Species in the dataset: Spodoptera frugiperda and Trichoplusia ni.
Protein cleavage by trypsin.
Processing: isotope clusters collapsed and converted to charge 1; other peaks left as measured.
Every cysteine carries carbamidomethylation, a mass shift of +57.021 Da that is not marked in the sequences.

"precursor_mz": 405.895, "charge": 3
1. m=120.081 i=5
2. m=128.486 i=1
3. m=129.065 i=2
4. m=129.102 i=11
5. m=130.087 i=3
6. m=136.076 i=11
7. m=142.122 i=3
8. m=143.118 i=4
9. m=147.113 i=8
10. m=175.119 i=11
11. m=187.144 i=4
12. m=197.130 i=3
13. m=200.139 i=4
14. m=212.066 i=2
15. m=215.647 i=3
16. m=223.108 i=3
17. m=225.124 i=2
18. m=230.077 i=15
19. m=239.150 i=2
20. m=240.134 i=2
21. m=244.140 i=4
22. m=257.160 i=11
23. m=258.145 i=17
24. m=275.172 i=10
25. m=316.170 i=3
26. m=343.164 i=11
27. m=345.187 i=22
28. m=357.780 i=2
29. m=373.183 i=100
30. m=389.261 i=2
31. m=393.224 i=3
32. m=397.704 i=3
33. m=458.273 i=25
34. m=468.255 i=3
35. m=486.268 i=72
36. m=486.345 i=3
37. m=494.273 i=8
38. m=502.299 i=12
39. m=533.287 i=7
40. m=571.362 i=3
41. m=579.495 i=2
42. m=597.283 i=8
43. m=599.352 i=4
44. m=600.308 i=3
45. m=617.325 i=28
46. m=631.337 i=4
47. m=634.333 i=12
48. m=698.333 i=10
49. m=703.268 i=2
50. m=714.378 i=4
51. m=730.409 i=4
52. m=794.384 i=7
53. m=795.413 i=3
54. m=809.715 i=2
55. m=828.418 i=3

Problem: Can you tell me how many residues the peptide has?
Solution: Number of residues: 10.

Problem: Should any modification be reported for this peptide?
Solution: No, there is none to report.

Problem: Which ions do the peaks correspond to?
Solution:
* 147.113 = y1 +K
* 275.172 = y2 +Q
* 502.299 = y4 +NI
* 617.325 = y5 +D
* 730.409 = y6 +L
* 244.140 = b2 +RS
* 373.183 = b3 +E
* 486.268 = b4 +I
* 599.352 = b5 +L
* 714.378 = b6 +D
* 828.418 = b7 +N
* 129.102 = y1-H2O
* 130.087 = y1-NH3
* 257.160 = y2-H2O
* 258.145 = y2-NH3
* 468.255 = b4-H2O
* 345.187 = a3
* 458.273 = a4
* 230.077 = int DN
* 343.164 = int LDN

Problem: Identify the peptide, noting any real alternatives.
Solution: RSEILDNIQK
Assignment confidence: 0.99

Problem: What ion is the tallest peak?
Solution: Ion: b3. m/z: 373.183. Corresponds to the first 3 residues (RSE), charge 1+.